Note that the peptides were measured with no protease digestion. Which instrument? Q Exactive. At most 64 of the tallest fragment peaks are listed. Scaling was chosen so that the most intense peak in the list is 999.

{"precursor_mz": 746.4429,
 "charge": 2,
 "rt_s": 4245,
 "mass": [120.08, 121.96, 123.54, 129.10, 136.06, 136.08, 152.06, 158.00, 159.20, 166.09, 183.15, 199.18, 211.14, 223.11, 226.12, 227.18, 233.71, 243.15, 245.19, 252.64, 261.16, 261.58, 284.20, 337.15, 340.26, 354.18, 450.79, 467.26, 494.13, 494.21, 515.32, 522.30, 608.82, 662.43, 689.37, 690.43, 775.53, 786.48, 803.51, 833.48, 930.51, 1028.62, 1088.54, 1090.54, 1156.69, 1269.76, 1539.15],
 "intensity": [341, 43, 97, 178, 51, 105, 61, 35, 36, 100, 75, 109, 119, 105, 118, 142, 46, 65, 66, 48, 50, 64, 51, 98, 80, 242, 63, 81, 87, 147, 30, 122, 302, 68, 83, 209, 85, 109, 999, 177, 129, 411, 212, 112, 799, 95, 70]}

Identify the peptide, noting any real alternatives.
LLLVHNLPQQLFG 0.99

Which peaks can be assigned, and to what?
b7 at 803.51 | b10 at 1156.69 | b9 at 1028.62 | imm. F at 120.08 | PQQ internal at 354.18 | b6 at 690.43 | b2 at 227.18 | LP internal at 211.14 | PQ internal at 226.12 | b7-NH3 at 786.48 | a2 at 199.18 | y2 at 223.11 | b11 at 1269.76 | a7 at 775.53 | y6 at 689.37 | LPQQ internal at 467.26 | b3 at 340.26 | LP-CO internal at 183.15 | b8++ at 450.79 | LF internal at 261.16

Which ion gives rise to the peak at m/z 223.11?
m/z 223.11 is assigned as y2, that is, the last 2 residues (FG), charge 1+.

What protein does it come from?
Cell adhesion molecule CEACAM1 (CEACAM1, P13688), residues 52 to 64.

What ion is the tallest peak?
Peak m/z 803.51 -> b7: the first 7 residues (LLLVHNL), charge 1+.

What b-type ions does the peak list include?
b2, b3, b6, b7, b8, b9, b10 and b11.